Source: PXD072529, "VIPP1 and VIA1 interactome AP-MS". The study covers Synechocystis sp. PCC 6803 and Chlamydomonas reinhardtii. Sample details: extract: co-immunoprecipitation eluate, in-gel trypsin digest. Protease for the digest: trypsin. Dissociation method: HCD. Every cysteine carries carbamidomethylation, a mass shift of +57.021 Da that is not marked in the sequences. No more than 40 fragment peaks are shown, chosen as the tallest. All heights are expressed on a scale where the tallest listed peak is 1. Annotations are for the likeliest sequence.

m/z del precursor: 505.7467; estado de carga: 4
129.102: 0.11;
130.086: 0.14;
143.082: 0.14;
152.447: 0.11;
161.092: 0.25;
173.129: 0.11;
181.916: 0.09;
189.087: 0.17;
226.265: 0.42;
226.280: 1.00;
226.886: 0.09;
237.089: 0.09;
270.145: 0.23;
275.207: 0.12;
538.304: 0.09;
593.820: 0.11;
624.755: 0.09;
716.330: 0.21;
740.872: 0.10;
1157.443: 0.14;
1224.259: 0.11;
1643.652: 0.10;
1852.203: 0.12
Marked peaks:
m/z 129.10: y1-H2O
m/z 130.09: y1-NH3
m/z 161.09: a2
m/z 189.09: b2
m/z 275.21: y2
m/z 716.33: y12²⁺
Peptide matches:
#1 STSSLLTNIHM(ox)DQGEDKK 60%
Observed mass: 2018.958 Da